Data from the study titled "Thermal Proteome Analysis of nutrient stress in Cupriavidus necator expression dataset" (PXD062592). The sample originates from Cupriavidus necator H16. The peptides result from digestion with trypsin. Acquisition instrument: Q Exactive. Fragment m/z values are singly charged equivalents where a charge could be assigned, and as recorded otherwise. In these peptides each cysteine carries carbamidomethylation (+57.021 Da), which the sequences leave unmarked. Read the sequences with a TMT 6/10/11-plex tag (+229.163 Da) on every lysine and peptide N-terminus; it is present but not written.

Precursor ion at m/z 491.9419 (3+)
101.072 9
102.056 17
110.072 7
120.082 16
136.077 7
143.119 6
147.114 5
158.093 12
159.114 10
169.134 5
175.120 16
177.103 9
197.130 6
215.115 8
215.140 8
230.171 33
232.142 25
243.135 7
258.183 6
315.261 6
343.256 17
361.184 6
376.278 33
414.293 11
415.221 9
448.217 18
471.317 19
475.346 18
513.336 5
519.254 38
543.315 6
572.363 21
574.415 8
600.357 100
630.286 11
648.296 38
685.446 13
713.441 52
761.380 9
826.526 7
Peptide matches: {"LAGELLEASEGR": "99%"}
Modified residues: only the fixed ones | Formula: C60[13C]4H109N16[15N]O22 | Share of listed intensity explained: 75% | Backbone bonds with an ion: 11 of 11 | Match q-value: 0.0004 | Source protein: Small ribosomal subunit protein uS7 (rpsG, Q0K610) | Position in protein: 120-131 | Protein's organism: Cupriavidus necator | Measured neutral mass: 1472.804 Da | Order not shown by the fragments: none
What each peak is: 600.357 = b4, 713.441 = b5, 519.254 = y5, 648.296 = y6, 230.171 = intact tag, 232.142 = y2, 572.363 = a4, 471.317 = b3, 448.217 = y4, 343.256 = b1, 102.056 = imm. E, 175.120 = y1, 685.446 = a5, 158.093 = y1-NH3, 630.286 = y6-H2O, 414.293 = b2, 761.380 = y7, 215.115 = y2-NH3, 215.140 = internal EL-CO, 243.135 = internal EL, 826.526 = b6, 315.261 = a1, 361.184 = y3